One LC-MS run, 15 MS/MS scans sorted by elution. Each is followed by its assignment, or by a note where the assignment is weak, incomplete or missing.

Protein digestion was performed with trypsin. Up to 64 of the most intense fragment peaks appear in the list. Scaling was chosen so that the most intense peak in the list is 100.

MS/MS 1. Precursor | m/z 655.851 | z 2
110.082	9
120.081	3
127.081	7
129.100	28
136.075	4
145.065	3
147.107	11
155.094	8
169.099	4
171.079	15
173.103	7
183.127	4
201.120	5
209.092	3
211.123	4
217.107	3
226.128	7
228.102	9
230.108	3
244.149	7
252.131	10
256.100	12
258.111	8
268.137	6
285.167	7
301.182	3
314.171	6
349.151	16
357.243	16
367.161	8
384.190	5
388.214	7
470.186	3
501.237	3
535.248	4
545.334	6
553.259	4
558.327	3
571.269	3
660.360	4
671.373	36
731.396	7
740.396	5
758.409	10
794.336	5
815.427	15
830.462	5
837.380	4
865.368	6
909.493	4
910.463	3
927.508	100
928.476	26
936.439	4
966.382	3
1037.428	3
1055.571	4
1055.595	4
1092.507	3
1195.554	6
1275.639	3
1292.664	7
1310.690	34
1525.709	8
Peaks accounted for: 357.243 is y3, 545.334 is y5, 660.360 is y6, 731.396 is y7, 830.462 is y8, 927.508 is y9, 1055.595 is y10, 384.190 is b3, 909.493 is y9-H2O, 367.161 is b3-NH3, 936.439 is b9-H2O, 228.102 is a2, 1310.690 is precursor, 571.269 is int(PVADST)
Likeliest peptide: [Delta:H(2)C(2)]-DNKPVADSTPLK
Confidence in the match: likely
Precursor neutral mass: 1309.687 Da

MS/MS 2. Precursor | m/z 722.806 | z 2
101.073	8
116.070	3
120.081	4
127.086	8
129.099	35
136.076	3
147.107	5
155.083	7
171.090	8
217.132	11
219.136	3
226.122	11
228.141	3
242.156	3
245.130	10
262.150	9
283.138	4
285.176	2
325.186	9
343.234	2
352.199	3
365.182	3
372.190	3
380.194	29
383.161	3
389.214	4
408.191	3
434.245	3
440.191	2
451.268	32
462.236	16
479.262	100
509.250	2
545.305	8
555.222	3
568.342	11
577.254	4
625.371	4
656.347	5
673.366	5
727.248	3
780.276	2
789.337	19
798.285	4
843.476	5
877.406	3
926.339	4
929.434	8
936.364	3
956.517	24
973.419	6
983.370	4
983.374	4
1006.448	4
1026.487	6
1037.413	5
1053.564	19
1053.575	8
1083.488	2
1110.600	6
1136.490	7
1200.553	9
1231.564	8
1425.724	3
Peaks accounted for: 262.150 is y2, 577.254 is y5, 789.337 is y7, 936.364 is y8, 1037.413 is y9, 245.130 is b2, 408.191 is b3, 973.419 is y9-CH4SO, 217.132 is a2, 380.194 is a3, 120.081 is imm F, 136.076 is imm Y
Likeliest peptide: PFYTM[Oxidation]PDAEDSR
Confidence in the match: likely
Precursor neutral mass: 1443.597 Da

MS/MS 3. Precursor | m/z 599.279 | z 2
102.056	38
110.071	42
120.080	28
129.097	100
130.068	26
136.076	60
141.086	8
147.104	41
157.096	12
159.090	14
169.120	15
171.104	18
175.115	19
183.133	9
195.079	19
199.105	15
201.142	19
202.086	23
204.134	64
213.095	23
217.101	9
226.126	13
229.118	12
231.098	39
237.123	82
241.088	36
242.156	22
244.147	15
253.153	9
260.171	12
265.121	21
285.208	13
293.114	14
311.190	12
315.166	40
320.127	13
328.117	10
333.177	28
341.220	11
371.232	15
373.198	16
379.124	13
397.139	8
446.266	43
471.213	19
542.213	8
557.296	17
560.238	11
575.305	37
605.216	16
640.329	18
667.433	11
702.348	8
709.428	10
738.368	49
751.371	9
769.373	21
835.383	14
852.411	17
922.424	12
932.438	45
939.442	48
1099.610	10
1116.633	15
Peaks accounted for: 640.329 is y6, 769.373 is y7, 932.438 is y8, 265.121 is b2, 751.371 is y7-H2O, 237.123 is a2, 102.056 is imm E, 120.080 is imm F, 136.076 is imm Y
Likeliest peptide: TYYETSFASK selected as M+1
Confidence in the match: toss-up
Precursor neutral mass: 1196.543 Da (M+1 peak)

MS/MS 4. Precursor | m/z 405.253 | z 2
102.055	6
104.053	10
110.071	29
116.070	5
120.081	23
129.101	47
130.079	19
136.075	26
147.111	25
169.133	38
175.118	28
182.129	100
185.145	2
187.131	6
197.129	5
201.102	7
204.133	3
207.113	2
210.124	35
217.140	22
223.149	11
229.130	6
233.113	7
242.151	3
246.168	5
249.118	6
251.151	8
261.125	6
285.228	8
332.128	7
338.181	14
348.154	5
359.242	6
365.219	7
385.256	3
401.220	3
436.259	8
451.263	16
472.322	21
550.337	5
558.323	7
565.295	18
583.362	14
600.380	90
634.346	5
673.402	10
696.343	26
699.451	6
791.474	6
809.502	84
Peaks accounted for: none made
Likeliest peptide: unassigned
Precursor neutral mass: 808.491 Da

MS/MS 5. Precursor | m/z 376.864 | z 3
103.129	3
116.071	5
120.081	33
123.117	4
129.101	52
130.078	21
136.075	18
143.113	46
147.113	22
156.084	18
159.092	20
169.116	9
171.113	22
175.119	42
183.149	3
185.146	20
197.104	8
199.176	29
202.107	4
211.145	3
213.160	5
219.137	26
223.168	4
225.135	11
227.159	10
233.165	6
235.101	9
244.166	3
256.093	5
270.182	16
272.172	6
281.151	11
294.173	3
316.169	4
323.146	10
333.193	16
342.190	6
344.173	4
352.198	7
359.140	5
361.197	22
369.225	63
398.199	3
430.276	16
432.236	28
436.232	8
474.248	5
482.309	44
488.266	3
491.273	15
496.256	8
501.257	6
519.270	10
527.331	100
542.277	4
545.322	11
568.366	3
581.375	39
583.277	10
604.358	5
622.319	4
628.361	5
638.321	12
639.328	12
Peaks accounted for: 175.119 is y1, 361.197 is y2, 432.236 is y3, 545.322 is y4, 323.146 is b3, 436.232 is b4, 583.277 is b5, 344.173 is y2-NH3, 628.361 is y5-CH4SO, 519.270 is b5-CH4SO, 159.092 is imm W
Likeliest peptide: ANHLM[Oxidation]IAWR selected as M+1
Confidence in the match: near certain
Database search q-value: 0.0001 | Precursor neutral mass: 1127.570 Da (M+1 peak) | Order not shown by the fragments: A1-H3

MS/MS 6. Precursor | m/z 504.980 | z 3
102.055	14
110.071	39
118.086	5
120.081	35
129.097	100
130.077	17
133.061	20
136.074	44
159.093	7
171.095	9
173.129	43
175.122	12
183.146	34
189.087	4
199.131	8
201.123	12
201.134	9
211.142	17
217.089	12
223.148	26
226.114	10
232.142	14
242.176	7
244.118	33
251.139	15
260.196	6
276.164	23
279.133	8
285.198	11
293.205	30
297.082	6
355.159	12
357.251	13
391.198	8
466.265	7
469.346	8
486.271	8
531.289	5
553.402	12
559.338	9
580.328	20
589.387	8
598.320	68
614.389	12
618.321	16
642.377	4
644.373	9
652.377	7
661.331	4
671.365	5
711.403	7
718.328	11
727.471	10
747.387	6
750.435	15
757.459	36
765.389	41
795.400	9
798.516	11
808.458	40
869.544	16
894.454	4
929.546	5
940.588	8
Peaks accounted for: 260.196 is y2, 357.251 is y3, 614.389 is y5, 727.471 is y6, 798.516 is y7, 869.544 is y8, 940.588 is y9, 642.377 is b6, 102.055 is imm E
Likeliest peptide: LKSEIAAAIEKPLK selected as M+2
Confidence in the match: likely
Precursor neutral mass: 1511.918 Da (M+2 peak)

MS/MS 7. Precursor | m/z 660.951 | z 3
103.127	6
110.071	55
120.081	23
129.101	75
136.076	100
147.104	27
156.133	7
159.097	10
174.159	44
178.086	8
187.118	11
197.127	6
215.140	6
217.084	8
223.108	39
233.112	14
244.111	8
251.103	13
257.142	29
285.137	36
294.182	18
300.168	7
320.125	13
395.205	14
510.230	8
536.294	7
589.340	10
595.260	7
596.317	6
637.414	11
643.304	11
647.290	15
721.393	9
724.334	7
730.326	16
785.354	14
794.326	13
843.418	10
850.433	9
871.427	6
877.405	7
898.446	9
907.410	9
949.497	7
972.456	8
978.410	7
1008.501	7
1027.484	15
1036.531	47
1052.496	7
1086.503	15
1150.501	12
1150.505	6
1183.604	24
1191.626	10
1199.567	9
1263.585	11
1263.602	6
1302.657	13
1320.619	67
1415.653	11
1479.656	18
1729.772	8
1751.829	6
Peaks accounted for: 395.205 is y3, 510.230 is y4, 647.290 is y5, 794.326 is y6, 907.410 is y7, 1150.501 is y9, 1263.585 is y10, 1479.656 is y12, 251.103 is b2, 730.326 is y6-CH4SO, 843.418 is y7-CH4SO, 972.456 is y8-CH4SO, 1086.503 is y9-CH4SO, 1415.653 is y12-CH4SO, 320.125 is b3-H2O, 223.108 is a2, 110.071 is imm H, 136.076 is imm Y
Likeliest peptide: YSSYSELNEIM[Oxidation]HDYGR selected as M+1
Confidence in the match: near certain
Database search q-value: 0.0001 | Precursor neutral mass: 1979.831 Da (M+1 peak) | Order not shown by the fragments: Y1-S2, S3-Y4, S5-E6, N8-E9, Y14-R16

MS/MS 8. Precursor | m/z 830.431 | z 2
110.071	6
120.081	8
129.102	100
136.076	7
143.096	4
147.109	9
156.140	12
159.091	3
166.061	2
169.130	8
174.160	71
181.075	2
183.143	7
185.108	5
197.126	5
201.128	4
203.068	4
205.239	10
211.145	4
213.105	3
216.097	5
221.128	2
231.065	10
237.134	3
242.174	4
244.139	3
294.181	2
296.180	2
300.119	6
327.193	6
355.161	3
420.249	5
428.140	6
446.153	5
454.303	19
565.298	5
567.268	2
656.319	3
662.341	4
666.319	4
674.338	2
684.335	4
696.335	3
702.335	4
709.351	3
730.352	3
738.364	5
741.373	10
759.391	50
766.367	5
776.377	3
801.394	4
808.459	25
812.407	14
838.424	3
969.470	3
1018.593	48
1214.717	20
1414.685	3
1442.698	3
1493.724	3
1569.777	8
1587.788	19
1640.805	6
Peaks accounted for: 454.303 is y4, 808.459 is y7, 1018.593 is y9, 1214.717 is y11, 446.153 is b4, 129.102 is y1-H2O, 428.140 is b4-H2O, 203.068 is a2, 294.181 is int(PVP), 355.161 is int(PEQ), 565.298 is int(PLPEQ)
Likeliest peptide: DDSQPVPLPEQPPIK
Confidence in the match: likely
Precursor neutral mass: 1658.847 Da

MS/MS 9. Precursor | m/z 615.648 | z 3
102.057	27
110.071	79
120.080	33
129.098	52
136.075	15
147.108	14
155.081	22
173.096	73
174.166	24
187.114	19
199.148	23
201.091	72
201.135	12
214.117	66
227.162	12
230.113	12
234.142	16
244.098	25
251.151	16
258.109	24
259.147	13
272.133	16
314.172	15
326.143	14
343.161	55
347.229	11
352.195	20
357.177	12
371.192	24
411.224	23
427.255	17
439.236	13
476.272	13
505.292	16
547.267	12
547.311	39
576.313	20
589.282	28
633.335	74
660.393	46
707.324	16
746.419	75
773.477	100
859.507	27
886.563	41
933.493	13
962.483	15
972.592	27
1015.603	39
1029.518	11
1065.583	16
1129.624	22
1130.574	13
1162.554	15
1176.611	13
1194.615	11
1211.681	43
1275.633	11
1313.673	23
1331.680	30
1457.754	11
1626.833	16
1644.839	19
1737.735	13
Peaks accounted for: 1065.583 is y9, 1194.615 is y10, 1331.680 is y11, 1644.839 is y14, 201.091 is b2, 352.195 is y3-H2O, 1176.611 is y10-H2O, 1313.673 is y11-H2O, 1626.833 is y14-H2O, 110.071 is imm H, 120.080 is imm F
Likeliest peptide: AEAEIHEGFQHLLHTL
Confidence in the match: toss-up
Next best: EFYNEFELLLTLDAK - long shot
The fragments do not clearly separate these candidates.
Precursor neutral mass: 1843.922 Da

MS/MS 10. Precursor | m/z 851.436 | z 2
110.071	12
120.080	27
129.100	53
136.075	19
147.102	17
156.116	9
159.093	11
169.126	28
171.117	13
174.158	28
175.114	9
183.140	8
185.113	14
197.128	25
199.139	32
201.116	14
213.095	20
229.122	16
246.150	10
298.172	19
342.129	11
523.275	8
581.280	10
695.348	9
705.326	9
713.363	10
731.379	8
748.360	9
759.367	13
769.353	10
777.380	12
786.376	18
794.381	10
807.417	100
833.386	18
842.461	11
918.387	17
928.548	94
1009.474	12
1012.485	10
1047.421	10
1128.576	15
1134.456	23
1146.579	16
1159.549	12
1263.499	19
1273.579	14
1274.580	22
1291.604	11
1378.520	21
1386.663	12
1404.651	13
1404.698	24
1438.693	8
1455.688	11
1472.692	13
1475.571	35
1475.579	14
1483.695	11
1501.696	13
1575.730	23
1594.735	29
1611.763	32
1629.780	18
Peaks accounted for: 794.381 is y6, 1009.474 is y8, 1404.698 is y12, 197.128 is b2, 298.172 is b3, 523.275 is b10++, 1146.579 is b11, 229.122 is y2-NH3, 1386.663 is y12-H2O, 1128.576 is b11-H2O, 1438.693 is b13-H2O, 777.380 is b14-NH3++, 110.071 is imm H, 120.080 is imm F, 136.075 is imm Y
Likeliest peptide: VPTPANITNHTYFNL
Confidence in the match: likely
Precursor neutral mass: 1700.857 Da

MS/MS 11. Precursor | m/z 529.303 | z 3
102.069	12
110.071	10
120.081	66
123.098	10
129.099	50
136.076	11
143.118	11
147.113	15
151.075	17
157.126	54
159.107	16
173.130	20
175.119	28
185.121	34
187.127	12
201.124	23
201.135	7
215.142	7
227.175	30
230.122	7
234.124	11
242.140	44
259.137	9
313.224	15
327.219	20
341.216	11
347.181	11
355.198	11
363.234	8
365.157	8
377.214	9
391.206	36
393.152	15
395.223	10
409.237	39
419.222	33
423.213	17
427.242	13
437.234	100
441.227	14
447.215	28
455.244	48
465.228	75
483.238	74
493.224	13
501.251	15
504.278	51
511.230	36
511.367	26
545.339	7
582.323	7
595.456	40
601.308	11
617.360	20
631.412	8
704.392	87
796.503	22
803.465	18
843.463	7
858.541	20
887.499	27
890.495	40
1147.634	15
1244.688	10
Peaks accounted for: 175.119 is y1, 504.278 is y4, 617.360 is y5, 704.392 is y6, 803.465 is y7, 890.495 is y8, 1147.634 is y11, 1244.688 is y12, 341.216 is b4, 582.323 is b7, 437.234 is y8-NH3++, 313.224 is a4, 355.198 is int(PSGL)
Likeliest peptide: ALGVPSGLSVSLISER selected as M+1
Confidence in the match: near certain
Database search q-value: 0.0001 | Precursor neutral mass: 1584.887 Da (M+1 peak) | Order not shown by the fragments: A1-V4, S6-G7, I13-E15

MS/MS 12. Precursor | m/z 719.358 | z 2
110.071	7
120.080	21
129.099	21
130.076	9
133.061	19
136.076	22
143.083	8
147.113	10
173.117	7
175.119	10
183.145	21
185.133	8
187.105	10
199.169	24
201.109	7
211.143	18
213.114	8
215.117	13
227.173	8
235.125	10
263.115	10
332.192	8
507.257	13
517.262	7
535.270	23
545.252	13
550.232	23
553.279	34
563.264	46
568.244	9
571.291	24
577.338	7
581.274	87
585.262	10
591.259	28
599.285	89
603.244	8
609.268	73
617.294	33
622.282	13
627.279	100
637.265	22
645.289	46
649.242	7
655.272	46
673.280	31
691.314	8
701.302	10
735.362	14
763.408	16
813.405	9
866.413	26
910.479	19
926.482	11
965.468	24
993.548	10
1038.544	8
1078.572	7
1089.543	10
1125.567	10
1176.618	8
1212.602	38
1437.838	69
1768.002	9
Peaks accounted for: 175.119 is y1, 507.257 is y5, 622.282 is y6, 735.362 is y7, 866.413 is y8, 965.468 is y9, 1078.572 is y10, 120.080 is imm F
Likeliest peptide: DFPIVMLN[Deamidated]STGSR
Confidence in the match: very likely
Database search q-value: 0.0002 | Precursor neutral mass: 1436.701 Da | Order not shown by the fragments: D1-P3, S9-S12

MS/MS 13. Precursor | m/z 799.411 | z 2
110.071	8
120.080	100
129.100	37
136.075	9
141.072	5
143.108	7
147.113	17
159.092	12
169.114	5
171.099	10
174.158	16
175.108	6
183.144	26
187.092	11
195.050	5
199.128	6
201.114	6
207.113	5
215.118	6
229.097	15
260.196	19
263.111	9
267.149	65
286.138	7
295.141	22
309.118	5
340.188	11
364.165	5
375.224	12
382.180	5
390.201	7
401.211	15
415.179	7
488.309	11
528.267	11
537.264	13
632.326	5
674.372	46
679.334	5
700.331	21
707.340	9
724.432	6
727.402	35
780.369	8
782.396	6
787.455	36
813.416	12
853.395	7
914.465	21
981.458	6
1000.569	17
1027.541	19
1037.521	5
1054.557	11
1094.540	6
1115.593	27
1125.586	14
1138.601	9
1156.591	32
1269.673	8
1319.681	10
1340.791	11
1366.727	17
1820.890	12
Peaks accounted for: 147.113 is y1, 390.201 is y4, 537.264 is y5, 700.331 is y6, 813.416 is y7, 914.465 is y8, 1027.541 is y9, 1156.591 is y10, 286.138 is a3, 120.080 is imm F, 136.075 is imm Y
Likeliest peptide: TN[Deamidated]PKELTIYFGGEK
Confidence in the match: likely
Next best: TNPKELTIYFGGEK selected as M+1 - long shot
A deamidated peptide is hard to tell from a heavier isotope of the unmodified one.
Precursor neutral mass: 1596.807 Da

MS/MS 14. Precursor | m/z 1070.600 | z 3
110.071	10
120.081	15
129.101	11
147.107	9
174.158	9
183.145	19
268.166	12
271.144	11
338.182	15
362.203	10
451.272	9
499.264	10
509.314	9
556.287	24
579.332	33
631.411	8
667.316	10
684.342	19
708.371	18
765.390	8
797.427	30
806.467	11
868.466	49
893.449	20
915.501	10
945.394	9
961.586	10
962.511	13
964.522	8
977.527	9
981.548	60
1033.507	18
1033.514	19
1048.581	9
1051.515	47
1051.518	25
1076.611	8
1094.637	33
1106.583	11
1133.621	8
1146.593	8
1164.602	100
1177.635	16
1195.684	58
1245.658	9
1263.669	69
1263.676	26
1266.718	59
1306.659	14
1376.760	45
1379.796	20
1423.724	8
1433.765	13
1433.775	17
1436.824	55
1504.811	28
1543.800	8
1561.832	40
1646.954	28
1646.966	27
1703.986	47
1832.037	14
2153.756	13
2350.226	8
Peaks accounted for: 362.203 is y4, 499.264 is y5, 556.287 is y6, 684.342 is y7, 797.427 is y8, 868.466 is y9, 981.548 is y10, 1094.637 is y11, 1195.684 is y12, 1266.718 is y13, 1379.796 is y14, 1436.824 is y15, 1646.954 is y17, 1703.986 is y18, 1832.037 is y20, 338.182 is b3, 451.272 is b4, 579.332 is b5, 708.371 is b6, 765.390 is b7, 893.449 is b8, 1051.518 is b10, 1164.602 is b11, 1263.669 is b12, 1376.760 is b13, 1433.775 is b14, 1504.811 is b15, 1561.832 is b16, 129.101 is y1-H2O, 667.316 is y7-NH3, 964.522 is y10-NH3, 1076.611 is y11-H2O, 1033.507 is b10-H2O, 1146.593 is b11-H2O, 1245.658 is b12-H2O, 1048.581 is b22-H2O++, 268.166 is int(GPI), 110.071 is imm H
Likeliest peptide: ISHLQEGQSALVLGAGPIGLATILALQGHGASK selected as M+2
Confidence in the match: near certain
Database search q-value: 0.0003 | Precursor neutral mass: 3208.778 Da (M+2 peak) | Order not shown by the fragments: I1-H3, S9-A10, P17-I18, G30-K33

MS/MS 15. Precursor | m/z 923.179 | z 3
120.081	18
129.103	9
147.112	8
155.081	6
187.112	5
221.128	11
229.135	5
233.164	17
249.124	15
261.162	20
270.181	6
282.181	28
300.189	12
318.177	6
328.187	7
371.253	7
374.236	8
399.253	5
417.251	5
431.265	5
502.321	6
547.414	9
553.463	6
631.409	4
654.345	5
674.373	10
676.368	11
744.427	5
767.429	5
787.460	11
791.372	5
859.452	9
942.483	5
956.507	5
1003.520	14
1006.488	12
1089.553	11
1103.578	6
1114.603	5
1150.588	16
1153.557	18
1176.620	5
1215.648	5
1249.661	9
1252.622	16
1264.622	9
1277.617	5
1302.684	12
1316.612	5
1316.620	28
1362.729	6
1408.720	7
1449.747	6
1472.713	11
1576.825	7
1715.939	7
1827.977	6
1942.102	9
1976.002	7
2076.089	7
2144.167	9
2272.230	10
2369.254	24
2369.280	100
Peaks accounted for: 147.112 is y1, 676.368 is y6, 1715.939 is y16, 1942.102 is y18, 2144.167 is y20, 2272.230 is y22, 2369.280 is y23, 300.189 is b3, 129.103 is y1-H2O, 859.452 is y8-NH3, 1176.620 is y23-NH3++, 282.181 is b3-H2O, 120.081 is imm F
Likeliest peptide: VSLVPGASDLLISLDRPTGSLPGEVFK
Confidence in the match: very likely
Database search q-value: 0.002 | Precursor neutral mass: 2766.515 Da | Peptide ends: one end was not made by the enzyme | Order not shown by the fragments: V1-L3, G6-A7, S8-D9, I12-L21, P22-F26